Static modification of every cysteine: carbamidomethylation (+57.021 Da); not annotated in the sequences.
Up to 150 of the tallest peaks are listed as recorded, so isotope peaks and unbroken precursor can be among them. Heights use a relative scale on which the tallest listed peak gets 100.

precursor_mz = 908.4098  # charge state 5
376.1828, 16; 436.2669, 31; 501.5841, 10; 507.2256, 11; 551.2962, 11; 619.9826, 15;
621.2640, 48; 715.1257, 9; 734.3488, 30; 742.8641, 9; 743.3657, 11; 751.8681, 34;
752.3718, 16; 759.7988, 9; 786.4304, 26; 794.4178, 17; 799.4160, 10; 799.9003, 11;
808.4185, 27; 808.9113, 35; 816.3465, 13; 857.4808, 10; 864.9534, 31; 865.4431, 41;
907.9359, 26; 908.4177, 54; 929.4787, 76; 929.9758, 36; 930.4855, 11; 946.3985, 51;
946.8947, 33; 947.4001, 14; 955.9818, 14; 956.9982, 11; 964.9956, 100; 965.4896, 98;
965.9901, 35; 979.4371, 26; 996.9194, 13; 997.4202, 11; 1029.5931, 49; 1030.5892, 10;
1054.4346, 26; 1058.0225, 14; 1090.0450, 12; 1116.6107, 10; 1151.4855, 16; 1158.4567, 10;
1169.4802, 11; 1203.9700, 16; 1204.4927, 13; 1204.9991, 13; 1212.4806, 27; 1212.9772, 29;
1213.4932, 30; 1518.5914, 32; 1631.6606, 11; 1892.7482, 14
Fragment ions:
y3	376.1828
y4	507.2256
y5	621.2640
y6	734.3488
y8	979.4371
y10	1151.4855
y13	1518.5914
y13^2	759.7988
y14	1631.6606
y14^2	816.3465
y16^2	946.3985
y17^2	996.9194
y18^2	1054.4346
y21^2	1212.4806
b4	436.2669
b5	551.2962
b7	794.4178
b8	865.4431
b14^2	751.8681
b14^3	501.5841
b15^2	808.4185
b16^2	864.9534
b17^2	929.4787
b17^3	619.9826
b18^2	964.9956
b19^2	1058.0225
y21-NH3^2	1203.9700
b14-H2O^2	742.8641
b14-NH3^2	743.3657
b15-H2O^2	799.4160
b15-NH3^2	799.9003
b18-H2O^2	955.9818
b14^2 M+1	752.3718
b17^2 M+1	929.9758
b17^2 M+2	930.4855
y16^2 M+1	946.8947
y16^2 M+2	947.4001
b18^2 M+1	965.4896
b18^2 M+2	965.9901
y17^2 M+1	997.4202
y21^2 M+1	1212.9772
Peptide candidates:
* GIHKN[+0.9840]DKAANDHLSILEAWSDNDTPYLHDDGDNMINMDNK (prob. 0.85)
* GIHKNDKAAN[+0.9840]DHLSILEAWSDNDTPYLHDDGDNMINMDNK (prob. 0.05)
The site of the modification is ambiguous.
Mass error: -1.3 ppm | Share of listed intensity explained: 76% | Organism: Streptococcus mutans | Order not fixed by the main ion series: G1-K4, D6-K7, A9-S14, S20-N22, P25-Y26, H28-D30, G31-D32, N33-M34, D38-K40

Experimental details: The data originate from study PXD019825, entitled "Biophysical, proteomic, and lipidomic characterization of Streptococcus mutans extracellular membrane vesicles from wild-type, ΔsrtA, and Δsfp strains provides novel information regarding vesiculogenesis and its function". Sample species: Streptococcus mutans serotype C. The sample: material: cytoplasmic membrane; medium: Terleckyj defined medium; genotype: srtA deletion. The digestion used trypsin. The instrument in this experiment was Q Exactive HF.